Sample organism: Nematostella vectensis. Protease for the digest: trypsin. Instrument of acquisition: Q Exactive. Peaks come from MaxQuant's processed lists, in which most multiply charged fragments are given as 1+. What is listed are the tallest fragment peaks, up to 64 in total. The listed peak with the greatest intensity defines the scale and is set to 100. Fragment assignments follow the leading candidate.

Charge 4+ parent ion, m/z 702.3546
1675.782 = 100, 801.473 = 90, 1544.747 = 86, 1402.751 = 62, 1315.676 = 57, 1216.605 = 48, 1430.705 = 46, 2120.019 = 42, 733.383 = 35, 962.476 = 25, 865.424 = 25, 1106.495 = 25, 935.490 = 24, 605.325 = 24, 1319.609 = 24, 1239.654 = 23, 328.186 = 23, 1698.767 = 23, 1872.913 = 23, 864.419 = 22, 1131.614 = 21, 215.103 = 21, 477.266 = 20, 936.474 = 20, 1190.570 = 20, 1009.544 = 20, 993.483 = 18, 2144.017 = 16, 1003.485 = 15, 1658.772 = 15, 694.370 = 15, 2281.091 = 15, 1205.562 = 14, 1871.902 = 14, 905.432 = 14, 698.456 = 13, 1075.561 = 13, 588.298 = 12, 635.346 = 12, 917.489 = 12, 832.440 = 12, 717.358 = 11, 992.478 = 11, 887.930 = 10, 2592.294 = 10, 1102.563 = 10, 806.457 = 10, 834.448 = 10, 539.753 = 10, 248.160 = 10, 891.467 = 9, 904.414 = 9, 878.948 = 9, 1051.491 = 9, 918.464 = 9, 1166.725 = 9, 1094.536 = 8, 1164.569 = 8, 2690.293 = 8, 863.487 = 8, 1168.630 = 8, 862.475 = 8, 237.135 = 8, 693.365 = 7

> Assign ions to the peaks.
y6 = 801.473 | y9 +GED = 1102.563 | y10 +N = 1216.605 | y11 +V = 1315.676 | y12 +D = 1430.705 | y13 +N = 1544.747 | y14 +M = 1675.782 | y15++ +V = 887.930 | y16 +P = 1871.902 | y19 +GNT = 2144.017 | y20 +H = 2281.091 | y21++ +V = 1190.570 | y23 +LV = 2592.294 | b2 +VD = 215.103 | b3 +L = 328.186 | b8 = 834.448 | b9 +T = 935.490 | b11 +PV = 1131.614 | y14-NH3 = 1658.772 | y24-NH3 = 2690.293 | b9-H2O = 917.489 | b9-NH3 = 918.464 | VH internal = 237.135 | y16 isotope = 1872.913

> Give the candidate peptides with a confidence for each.
VDLVVHGNTPVMNDVNGEDPYRIPR (0.99)

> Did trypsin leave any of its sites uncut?
n = 1; after R22.

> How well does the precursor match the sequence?
The error is +0.9 ppm relative to the theoretical m/z of 702.3540.